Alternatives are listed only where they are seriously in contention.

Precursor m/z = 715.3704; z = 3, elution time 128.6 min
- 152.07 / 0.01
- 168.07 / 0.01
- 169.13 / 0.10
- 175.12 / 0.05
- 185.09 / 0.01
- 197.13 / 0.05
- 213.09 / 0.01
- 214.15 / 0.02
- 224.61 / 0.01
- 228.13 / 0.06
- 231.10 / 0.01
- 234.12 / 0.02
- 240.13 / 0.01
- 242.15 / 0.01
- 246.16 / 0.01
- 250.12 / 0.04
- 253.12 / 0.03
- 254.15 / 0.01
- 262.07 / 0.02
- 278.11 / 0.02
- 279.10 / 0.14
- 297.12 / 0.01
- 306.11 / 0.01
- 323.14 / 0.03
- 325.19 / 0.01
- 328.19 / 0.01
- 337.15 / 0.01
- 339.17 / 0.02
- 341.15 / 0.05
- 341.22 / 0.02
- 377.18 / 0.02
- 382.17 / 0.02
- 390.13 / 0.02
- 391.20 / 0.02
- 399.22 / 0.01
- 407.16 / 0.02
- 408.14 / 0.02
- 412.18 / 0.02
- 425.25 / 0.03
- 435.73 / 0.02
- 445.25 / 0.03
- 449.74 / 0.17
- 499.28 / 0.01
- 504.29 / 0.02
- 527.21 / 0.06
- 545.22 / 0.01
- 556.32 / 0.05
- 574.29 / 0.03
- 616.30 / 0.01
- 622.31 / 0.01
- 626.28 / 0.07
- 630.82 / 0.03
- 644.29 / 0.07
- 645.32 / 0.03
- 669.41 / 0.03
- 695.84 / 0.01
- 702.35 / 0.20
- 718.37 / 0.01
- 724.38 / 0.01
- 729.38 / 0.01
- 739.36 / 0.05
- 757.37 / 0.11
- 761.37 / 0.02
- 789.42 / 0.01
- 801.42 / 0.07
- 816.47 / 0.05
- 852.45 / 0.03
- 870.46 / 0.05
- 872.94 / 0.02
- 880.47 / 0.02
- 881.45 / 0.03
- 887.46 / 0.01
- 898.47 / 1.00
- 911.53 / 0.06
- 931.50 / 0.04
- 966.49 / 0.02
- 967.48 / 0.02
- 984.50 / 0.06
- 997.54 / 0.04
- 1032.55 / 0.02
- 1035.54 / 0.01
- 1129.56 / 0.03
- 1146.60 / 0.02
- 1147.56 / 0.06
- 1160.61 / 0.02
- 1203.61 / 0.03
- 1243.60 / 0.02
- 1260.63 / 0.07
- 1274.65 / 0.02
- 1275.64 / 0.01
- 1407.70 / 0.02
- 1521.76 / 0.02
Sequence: ETQADVLINYVPVGAEQAAR
Probability correct: 99%
Modifications: none
Elemental formula: C93H150N26O32
Monoisotopic mass: 2143.0909 Da
Precursor error: -0.7 ppm
Bond coverage: 14 of 19
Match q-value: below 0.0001
Source protein: Myo-inositol-1-phosphate synthase GAPDH-like domain-containing protein (aq_1763, O67641)
Protein positions: 129-148
Observed mass: 2143.089 Da
Stretches of unproven order: E1-T2, Q3-D5, G14-A15, Q17-A18
Identified fragments: 898.47: y9 | 702.35: y7 | 449.74: y9^2 | 757.37: b7 | 169.13: internal VP-CO | 801.42: y8 | 626.28: b6-H2O | 644.29: b6 | 984.50: b9 | 1147.56: b10 | 527.21: b5-H2O | 228.13: internal IN | 739.36: b7-H2O | 870.46: b8 | 341.15: b3-H2O | 175.12: y1 | 197.13: internal VP | 997.54: y10 | 250.12: internal NY-CO | 1129.56: b10-H2O | 881.45: y9-NH3 | 445.25: y4 | 574.29: y5 | 852.45: b8-H2O | 967.48: b9-NH3 | 1274.65: y12 | 341.22: internal LIN | 278.11: internal NY | 412.18: b4-H2O | 377.18: internal NYV | 1160.61: y11 | 966.49: b9-H2O | 880.47: y9-H2O | 391.20: internal INY | 545.22: b5 | 246.16: y2 | 254.15: internal PVG | 213.09: b2-H2O | 399.22: internal ADVL | 328.19: internal DVL | 729.38: a7 | 499.28: y10^2 | 616.30: a6 | 325.19: internal PVGA | 231.10: b2

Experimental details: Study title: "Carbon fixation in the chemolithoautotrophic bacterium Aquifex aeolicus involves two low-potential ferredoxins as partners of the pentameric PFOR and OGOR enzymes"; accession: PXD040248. This one is from Aquifex aeolicus. Sample conditions: strain: VF5; material: cells; medium: SME mineral medium with H2/CO2 and thiosulfate; time: late exponential phase; extract: soluble fraction. For digestion, trypsin was used. Instrument: Q Exactive (fragmentation by HCD).